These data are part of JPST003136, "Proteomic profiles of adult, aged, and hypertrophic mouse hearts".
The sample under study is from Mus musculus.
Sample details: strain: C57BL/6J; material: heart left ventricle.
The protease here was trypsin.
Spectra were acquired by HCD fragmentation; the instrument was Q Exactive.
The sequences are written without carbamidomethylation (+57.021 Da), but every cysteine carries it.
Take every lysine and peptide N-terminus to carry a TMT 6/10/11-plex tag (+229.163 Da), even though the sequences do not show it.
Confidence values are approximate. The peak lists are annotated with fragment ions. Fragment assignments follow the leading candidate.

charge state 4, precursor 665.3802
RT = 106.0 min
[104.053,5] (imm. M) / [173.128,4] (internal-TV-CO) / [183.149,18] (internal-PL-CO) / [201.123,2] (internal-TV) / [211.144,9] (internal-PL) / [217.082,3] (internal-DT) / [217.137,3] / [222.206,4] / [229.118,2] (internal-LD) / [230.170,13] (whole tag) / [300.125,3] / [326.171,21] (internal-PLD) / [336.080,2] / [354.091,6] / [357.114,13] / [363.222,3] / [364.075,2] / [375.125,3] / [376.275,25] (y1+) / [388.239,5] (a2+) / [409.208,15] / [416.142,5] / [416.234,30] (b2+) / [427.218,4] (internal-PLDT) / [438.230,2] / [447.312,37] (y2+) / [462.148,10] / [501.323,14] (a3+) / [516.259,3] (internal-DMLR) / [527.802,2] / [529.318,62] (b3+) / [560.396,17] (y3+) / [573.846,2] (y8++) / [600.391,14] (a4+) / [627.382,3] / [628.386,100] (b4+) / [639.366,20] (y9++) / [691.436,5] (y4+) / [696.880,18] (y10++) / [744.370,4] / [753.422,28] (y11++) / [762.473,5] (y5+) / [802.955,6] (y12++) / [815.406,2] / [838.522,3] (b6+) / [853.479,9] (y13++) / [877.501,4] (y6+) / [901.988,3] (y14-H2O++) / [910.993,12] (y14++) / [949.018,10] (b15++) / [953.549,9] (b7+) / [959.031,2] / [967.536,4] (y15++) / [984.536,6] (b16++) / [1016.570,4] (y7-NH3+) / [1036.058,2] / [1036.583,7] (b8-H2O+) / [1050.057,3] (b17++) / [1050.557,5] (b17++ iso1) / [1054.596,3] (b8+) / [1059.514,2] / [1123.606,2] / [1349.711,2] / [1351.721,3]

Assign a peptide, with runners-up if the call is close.
GELVPLDTVLDMLRDAMLAK (0.99)

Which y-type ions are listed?
y1, y2, y3, y4, y5, y6, y8, y9, y10, y11, y12, y13, y14 and y15.

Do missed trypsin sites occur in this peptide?
Yes, 1: after R14.